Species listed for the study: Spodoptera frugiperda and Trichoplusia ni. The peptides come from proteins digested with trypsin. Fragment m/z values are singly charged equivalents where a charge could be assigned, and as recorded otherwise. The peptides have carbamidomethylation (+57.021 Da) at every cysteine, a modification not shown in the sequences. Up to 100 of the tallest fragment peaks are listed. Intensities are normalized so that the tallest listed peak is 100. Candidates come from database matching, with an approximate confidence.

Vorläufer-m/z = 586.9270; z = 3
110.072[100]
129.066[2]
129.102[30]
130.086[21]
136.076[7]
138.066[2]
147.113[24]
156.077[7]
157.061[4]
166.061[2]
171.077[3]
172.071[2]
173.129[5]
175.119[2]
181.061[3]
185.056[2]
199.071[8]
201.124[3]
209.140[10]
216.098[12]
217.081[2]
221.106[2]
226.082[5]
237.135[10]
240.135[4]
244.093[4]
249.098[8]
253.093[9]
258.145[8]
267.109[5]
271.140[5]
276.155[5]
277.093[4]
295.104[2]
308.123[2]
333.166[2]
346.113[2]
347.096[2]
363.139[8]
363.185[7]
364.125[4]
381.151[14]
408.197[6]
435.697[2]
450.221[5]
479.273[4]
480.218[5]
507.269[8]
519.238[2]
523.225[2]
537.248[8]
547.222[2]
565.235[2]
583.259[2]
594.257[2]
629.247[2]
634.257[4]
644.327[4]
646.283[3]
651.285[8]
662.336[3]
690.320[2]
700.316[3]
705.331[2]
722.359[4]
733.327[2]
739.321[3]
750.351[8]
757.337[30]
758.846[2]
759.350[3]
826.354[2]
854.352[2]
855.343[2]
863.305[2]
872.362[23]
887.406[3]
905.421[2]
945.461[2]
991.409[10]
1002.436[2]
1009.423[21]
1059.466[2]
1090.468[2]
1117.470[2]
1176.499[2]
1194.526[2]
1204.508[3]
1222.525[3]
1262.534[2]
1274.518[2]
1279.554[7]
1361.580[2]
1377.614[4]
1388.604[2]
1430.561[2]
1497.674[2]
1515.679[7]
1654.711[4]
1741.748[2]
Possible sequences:
- NEHVNGVHN[Deamidated]GYSSSEK: 99%
Theoretical neutral mass: 1757.7605 Da
Share of listed intensity explained: 81%
Cleavages seen: 14 of 15
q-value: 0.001
Protein: DNA topoisomerase I (LOC118273729, A0A2H1WTL6)
Organism: Spodoptera frugiperda
Observed mass: 1757.759 Da
Marked peaks:
imm(H) 110.072
y1-H2O 129.102
y7 757.337
y1 147.113
y8 872.362
y1-NH3 130.086
y9 1009.423
b3 381.151
a2 216.098
HV internal 237.135
HV-CO internal 209.140
y9-H2O 991.409
HN[Deamidated] internal 253.093
b3-H2O 363.139
y2-H2O 258.145
b6 651.285
y5 537.248
EH-H2O internal 249.098
b7 750.351
SE-H2O internal 199.071
y12 1279.554
y3 363.185
y14 1515.679
imm(Y) 136.076
HVNG internal 408.197
VNG internal 271.140
b2-H2O 226.082
b4 480.218
y2 276.155
EH internal 267.109
y4 450.221
b3-NH3 364.125
a7 722.359
b2 244.093
b6-NH3 634.257
b8 887.406
b12-H2O^2 646.283
b11-H2O 1204.508
b11 1222.525
y6 700.316
y7-H2O 739.321
y12-NH3 1262.534
y8-H2O 854.352
b7-NH3 733.327
b5 594.257
NG internal 172.071
y8-NH3 855.343
b9 1002.436
y5-H2O 519.238
SE internal 217.081
y14-H2O 1497.674
b10 1059.466
a11 1194.526
y10-H2O 1090.468
GYS internal 308.123
b8-NH3^2 435.697
y11^2 583.259